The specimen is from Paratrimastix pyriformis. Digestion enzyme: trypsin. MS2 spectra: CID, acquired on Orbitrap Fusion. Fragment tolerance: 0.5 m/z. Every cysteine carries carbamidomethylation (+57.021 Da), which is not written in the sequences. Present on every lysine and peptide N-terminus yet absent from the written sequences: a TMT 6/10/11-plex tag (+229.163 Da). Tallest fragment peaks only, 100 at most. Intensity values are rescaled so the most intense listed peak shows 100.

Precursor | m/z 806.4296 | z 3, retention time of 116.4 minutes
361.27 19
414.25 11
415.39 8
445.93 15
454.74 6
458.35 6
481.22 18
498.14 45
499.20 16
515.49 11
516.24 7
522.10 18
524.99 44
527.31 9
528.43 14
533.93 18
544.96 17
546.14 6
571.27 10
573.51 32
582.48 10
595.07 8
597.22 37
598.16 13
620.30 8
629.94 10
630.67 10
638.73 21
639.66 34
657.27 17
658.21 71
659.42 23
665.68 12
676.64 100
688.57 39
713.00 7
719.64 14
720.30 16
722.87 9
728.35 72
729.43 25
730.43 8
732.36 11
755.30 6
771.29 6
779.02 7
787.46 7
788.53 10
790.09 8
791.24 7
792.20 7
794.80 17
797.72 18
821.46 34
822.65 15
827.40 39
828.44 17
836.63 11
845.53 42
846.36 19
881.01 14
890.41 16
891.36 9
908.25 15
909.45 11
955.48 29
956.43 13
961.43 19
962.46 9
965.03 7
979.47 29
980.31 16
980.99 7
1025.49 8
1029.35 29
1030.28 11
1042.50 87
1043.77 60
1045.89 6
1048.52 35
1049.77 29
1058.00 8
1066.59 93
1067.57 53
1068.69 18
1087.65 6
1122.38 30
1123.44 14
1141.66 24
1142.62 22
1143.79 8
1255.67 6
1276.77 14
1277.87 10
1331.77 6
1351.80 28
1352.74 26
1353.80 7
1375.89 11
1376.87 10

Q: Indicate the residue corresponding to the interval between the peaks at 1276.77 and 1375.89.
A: The gap equals 99.12 and corresponds to valine (V), which has a residue mass of 99.07.

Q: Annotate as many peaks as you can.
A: 361.27 -> y3 +GER | 498.14 -> y4 +H | 597.22 -> y5 +V | 728.35 -> y6 +M | 827.40 -> y7 +V | 414.25 -> y7²⁺ | 955.48 -> y8 +Q | 1042.50 -> y9 +S | 1141.66 -> y10 +V | 571.27 -> y10²⁺ | 1351.80 -> y12 +PL | 676.64 -> y12²⁺ | 755.30 -> y14²⁺ +AS | 980.99 -> y18²⁺ | 458.35 -> b2 +VE | 821.46 -> b5 +SIY | 454.74 -> b6²⁺ +S | 979.47 -> b7 +A | 1066.59 -> b8 +S | 1276.77 -> b10 +PL | 1375.89 -> b11 +V | 688.57 -> b11²⁺ | 732.36 -> b12²⁺ +S | 845.53 -> b14²⁺ +QV | 1029.35 -> b17²⁺ +MVH | 1058.00 -> b18²⁺ +G | 1122.38 -> b19²⁺ +E | 481.22 -> y4-NH3 | 1025.49 -> y9-NH3 | 790.09 -> y15-H2O²⁺ | 527.31 -> b3-H2O | 629.94 -> b10-H2O²⁺ | 722.87 -> b12-H2O²⁺ | 836.63 -> b14-H2O²⁺ | 1048.52 -> b8-H2O or b18-H2O²⁺ | 499.20 -> y4 13C | 598.16 -> y5 13C | 729.43 -> y6 13C | 822.65 -> b5 13C | 828.44 -> y7 13C | 956.43 -> y8 13C | 980.31 -> b7 13C | 1067.57 -> b8 13C | 1142.62 -> y10 13C | 1277.87 -> b10 13C | 1352.74 -> y12 13C | 1376.87 -> b11 13C

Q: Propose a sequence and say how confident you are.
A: VESIYSASPLVSQVMVHGER [0.99]

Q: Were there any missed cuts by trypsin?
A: Count: 0.

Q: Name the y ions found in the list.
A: y3, y4, y5, y6, y7, y8, y9, y10, y12, y14 and y18.